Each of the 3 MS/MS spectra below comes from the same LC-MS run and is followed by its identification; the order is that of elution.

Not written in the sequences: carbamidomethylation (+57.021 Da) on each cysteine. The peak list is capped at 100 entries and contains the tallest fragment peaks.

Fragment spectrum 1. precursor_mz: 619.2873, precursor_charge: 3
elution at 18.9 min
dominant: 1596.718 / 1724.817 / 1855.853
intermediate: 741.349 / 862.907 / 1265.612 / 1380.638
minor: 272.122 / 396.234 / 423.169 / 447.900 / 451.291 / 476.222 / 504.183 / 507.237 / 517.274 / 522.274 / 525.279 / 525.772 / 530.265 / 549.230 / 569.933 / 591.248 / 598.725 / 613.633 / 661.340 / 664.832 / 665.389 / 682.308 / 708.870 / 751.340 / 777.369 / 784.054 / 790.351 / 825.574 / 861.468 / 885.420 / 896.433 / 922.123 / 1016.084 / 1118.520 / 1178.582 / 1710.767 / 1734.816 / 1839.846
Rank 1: MKDTDSEEEIREAFR, probability 99%
Molecular formula: C76H122N22O30S; Calculated monoisotopic mass: 1854.8418 Da; Share of listed intensity explained: 84%; Bond coverage: 9 of 14; Residues the ladder does not order: I10-R11, E12-R15
Ions assigned: 396.23: y6(2+), 476.22: b4, 522.27: y4, 525.28: y8(2+), 591.25: b5, 661.34: y5-NH3, 682.31: y11-NH3(2+), 741.35: y12(2+), 790.35: y13-NH3(2+), 862.91: y14(2+), 1178.58: y9, 1265.61: y10, 1380.64: y11, 1596.72: y13, 1724.82: y14, 1855.85: precursor

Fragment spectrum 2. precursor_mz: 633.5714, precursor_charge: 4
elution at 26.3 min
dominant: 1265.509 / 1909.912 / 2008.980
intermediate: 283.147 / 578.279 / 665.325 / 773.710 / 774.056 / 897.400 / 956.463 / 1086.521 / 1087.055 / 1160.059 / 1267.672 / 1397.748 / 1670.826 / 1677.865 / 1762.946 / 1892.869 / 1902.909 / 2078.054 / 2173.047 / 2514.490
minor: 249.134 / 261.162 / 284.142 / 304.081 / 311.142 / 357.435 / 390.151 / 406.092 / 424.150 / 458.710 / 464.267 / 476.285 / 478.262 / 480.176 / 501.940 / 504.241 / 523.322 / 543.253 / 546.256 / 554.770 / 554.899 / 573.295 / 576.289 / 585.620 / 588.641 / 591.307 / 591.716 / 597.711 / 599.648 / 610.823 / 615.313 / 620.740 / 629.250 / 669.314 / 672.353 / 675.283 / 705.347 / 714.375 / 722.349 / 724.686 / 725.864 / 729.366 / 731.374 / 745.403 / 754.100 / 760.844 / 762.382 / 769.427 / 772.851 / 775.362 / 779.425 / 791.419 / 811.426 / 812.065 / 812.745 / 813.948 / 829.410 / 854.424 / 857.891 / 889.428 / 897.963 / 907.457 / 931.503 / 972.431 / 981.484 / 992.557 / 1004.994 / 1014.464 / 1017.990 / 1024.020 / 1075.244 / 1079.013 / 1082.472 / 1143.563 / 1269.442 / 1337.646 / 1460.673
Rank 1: VLFYVDSEKLKQNDFNSVEEK, probability 99%
Molecular formula: C114H175N27O38; Calculated monoisotopic mass: 2530.2591 Da; Share of listed intensity explained: 33%; Bond coverage: 10 of 20; Residues the ladder does not order: V1-L2, E8-K9, K11-F15, S17-K21
Ions assigned: 573.30: y5-H2O, 591.31: y5, 669.31: y11(2+), 705.35: y6, 724.69: y18(3+), 725.86: y12(2+), 773.71: y19(3+), 854.42: y14(2+), 889.43: y15-NH3(2+), 897.96: y15(2+), 1004.99: y17(2+), 1086.52: y18(2+), 1160.06: y19(2+), 1337.65: y11, 1892.87: y16-NH3, 1909.91: y16, 2008.98: y17

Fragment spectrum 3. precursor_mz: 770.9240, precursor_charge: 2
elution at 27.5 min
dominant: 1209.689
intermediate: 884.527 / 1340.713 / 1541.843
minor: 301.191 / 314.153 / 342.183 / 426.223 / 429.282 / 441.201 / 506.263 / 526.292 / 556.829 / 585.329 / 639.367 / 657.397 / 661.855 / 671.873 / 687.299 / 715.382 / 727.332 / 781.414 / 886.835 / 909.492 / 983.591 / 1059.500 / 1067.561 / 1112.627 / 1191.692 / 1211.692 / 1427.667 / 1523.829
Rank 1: ISMPEVDLNLKGPK, probability 95%
Molecular formula: C68H117N17O21S; Calculated monoisotopic mass: 1539.8331 Da; Share of listed intensity explained: 73%; Bond coverage: 7 of 13; Residues the ladder does not order: I1-S2, D7-L10, G12-K14
Ions assigned: 301.19: y3, 314.15: b3-H2O, 429.28: y4, 441.20: internal PEVD, 556.83: y10(2+), 661.86: y12-H2O(2+), 884.53: y8, 983.59: y9, 1112.63: y10, 1191.69: y11-H2O, 1209.69: y11, 1340.71: y12

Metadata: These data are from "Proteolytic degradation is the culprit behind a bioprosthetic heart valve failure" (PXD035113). The sample derives from Homo sapiens. Cleavage enzyme: trypsin. Mass spectrometer: maXis.